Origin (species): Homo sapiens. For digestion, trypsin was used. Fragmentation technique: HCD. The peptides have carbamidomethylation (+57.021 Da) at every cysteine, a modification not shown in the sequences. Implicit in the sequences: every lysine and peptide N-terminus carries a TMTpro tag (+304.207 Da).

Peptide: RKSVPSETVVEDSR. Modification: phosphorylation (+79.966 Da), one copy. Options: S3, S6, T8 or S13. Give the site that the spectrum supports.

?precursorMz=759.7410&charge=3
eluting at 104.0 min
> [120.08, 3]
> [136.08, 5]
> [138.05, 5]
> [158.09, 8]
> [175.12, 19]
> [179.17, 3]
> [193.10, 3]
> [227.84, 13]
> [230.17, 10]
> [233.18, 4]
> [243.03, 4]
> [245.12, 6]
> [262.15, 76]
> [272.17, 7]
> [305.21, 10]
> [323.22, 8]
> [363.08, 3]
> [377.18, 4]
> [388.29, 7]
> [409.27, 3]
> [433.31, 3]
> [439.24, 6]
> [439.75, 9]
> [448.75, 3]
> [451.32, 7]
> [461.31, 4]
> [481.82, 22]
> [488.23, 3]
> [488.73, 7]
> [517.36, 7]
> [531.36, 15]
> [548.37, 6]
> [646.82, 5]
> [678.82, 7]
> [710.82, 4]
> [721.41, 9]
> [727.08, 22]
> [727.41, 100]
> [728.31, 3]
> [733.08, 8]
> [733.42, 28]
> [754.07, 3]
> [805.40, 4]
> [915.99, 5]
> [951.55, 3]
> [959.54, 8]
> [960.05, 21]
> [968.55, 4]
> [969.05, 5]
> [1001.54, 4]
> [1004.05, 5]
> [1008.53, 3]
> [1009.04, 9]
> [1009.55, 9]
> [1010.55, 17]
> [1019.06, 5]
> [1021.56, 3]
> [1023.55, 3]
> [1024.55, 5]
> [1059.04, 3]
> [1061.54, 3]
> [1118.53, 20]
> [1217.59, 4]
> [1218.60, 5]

The peptide is RKS[+79.9663]VPSETVVEDSR, with the modification on S3. On the basis of y10 at 1118.53 and y11 at 1217.59, the site that fits is S3, not S6. On the basis of y7 at 805.40, y10 at 1118.53 and y11 at 1217.59, the site that fits is S3, not T8. The ion evidence from y2 at 262.15, y10 at 1118.53 and y11 at 1217.59 matches a modified S3 and not a modification on S13.

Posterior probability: 0.99
Explained peaks: 175.12 -> y1, 262.15 -> y2, 377.18 -> y3, 805.40 -> y7, 1118.53 -> y10, 1217.59 -> y11, 461.31 -> b1, 1008.53 -> b12^2, 158.09 -> y1-NH3, 245.12 -> y2-NH3, 481.82 -> b3-H3PO4^2, 531.36 -> b4-H3PO4^2, 959.54 -> b12-H3PO4^2, 433.31 -> a1, 727.08 -> precursor-H3PO4^3, 754.07 -> precursor-NH3^3, 305.21 -> cleaved tag, 1218.60 -> y11 iso1